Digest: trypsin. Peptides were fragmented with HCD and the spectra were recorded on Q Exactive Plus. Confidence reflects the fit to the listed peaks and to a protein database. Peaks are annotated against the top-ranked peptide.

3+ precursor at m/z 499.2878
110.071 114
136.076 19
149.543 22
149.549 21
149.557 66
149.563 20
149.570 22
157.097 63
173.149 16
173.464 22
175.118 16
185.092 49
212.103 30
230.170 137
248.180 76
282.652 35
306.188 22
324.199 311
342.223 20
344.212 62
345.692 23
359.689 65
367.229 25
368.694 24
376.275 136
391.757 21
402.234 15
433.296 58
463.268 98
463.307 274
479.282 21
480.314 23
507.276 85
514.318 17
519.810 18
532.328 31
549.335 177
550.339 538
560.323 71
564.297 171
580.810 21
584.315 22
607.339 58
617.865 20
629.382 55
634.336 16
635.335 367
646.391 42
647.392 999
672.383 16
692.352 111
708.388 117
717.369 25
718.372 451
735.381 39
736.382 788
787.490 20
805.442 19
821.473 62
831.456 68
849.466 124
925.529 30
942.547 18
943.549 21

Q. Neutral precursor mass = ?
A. The expression (m/z − 1.00728) × 3 evaluates to 1494.842 Da.

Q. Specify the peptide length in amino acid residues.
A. Length: 10 residues.

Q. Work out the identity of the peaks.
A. 647.392 is y4, 736.382 is b5, 550.339 is y3, 718.372 is b5-H2O, 635.335 is b4, 324.199 is y4²⁺, 463.307 is y2, 564.297 is b3, 230.170 is intact tag, 376.275 is y1, 849.466 is b6, 708.388 is a5, 507.276 is b2, 831.456 is b6-H2O, 157.097 is int PS-CO, 821.473 is a6, 344.212 is b1, 607.339 is a4, 629.382 is y4-H2O, 185.092 is int PS, 532.328 is y3-H2O, 479.282 is a2, 136.076 is imm(Y)

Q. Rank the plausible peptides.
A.
- (+229.16)-NYGATIPSSK(+229.16): 0.99